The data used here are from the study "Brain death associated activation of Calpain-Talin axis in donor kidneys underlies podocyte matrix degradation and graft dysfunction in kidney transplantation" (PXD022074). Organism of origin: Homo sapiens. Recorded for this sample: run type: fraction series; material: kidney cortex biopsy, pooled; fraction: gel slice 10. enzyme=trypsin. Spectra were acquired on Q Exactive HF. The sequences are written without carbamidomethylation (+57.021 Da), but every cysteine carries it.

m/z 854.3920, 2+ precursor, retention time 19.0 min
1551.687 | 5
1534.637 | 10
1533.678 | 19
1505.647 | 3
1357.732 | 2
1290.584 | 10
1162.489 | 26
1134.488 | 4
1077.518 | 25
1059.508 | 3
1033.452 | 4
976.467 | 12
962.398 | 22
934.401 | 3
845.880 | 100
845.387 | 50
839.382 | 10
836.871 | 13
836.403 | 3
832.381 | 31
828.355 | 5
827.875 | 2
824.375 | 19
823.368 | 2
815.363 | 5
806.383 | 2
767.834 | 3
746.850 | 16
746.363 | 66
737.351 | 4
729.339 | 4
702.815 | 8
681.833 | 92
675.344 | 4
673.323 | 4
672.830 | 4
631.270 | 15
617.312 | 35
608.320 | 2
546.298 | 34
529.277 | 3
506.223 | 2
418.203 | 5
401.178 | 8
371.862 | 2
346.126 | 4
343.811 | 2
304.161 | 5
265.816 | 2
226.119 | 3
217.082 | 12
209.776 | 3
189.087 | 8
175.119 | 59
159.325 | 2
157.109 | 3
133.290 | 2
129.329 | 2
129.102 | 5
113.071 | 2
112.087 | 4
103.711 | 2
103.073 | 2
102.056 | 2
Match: SEEERTTEAEKNER (99%)
Elemental formula: C66H110N22O31
Theoretical neutral mass: 1706.7707 Da
Bond coverage: 11 of 13
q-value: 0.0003
Protein match: Moesin (MSN, P26038)
Location: 504-517
Observed mass: 1706.769 Da
Order not fixed by the main ion series: S1-E2, T7-E8
Labelled peaks:
102.056: imm(E)
112.087: imm(R-NH3)
157.109: y1-H2O
175.119: y1
189.087: a2
217.082: b2
304.161: y2
346.126: b3
401.178: y3-NH3
418.203: y3
529.277: y4-NH3
546.298: y4
617.312: y10++
631.270: b5
672.830: y11-H2O++
673.323: y11-NH3++
675.344: y5
681.833: y11++
702.815: b12++
737.351: y12-H2O++
746.363: y12++
815.363: b7-H2O
845.387: prec-H2O++
845.880: prec-NH3++
962.398: b8
976.467: y8
1033.452: b9
1059.508: y9-H2O
1077.518: y9
1134.488: a10
1162.489: b10
1290.584: b11
1533.678: b13